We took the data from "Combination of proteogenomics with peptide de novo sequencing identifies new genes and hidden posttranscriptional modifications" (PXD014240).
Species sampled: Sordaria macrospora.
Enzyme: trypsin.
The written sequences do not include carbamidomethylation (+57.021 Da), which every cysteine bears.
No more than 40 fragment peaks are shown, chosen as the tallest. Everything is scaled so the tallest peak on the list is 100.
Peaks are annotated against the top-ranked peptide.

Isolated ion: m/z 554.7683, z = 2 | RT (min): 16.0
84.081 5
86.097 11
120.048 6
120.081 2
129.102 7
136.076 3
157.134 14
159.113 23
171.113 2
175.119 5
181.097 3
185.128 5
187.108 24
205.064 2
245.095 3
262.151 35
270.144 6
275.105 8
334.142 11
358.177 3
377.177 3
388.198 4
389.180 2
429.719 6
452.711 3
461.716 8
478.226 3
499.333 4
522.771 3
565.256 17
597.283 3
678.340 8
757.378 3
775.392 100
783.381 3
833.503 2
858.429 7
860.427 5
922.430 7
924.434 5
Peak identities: 175.12 y1 +R | 262.15 y2 +S | 377.18 y3 +D | 478.23 y4 +T | 565.26 y5 +S | 678.34 y6 +L | 775.39 y7 +P | 388.20 y7^2 | 922.43 y8 +M[Oxidation] | 461.72 y8^2 | 187.11 b2 +SV | 334.14 b3 +M[Oxidation] | 757.38 y7-H2O | 858.43 y8-CH4SO | 429.72 y8-CH4SO^2 | 452.71 y8-H2O^2 | 270.14 b3-CH4SO | 783.38 b8-CH4SO | 159.11 a2 | 522.77 precursor-CH4SO^2 | 245.10 internal M[Oxidation]P | 358.18 internal M[Oxidation]PL | 86.10 immonium L/I
First choice: SVM[Oxidation]PLSTDSR
Estimated confidence: near certain, 99%
Precursor error: -0.9 ppm
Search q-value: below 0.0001
From protein: COP9 signalosome complex subunit 1 (SMACR_02267, A0A8S8ZEI0)
Location: 387-396
Organism: Sordaria macrospora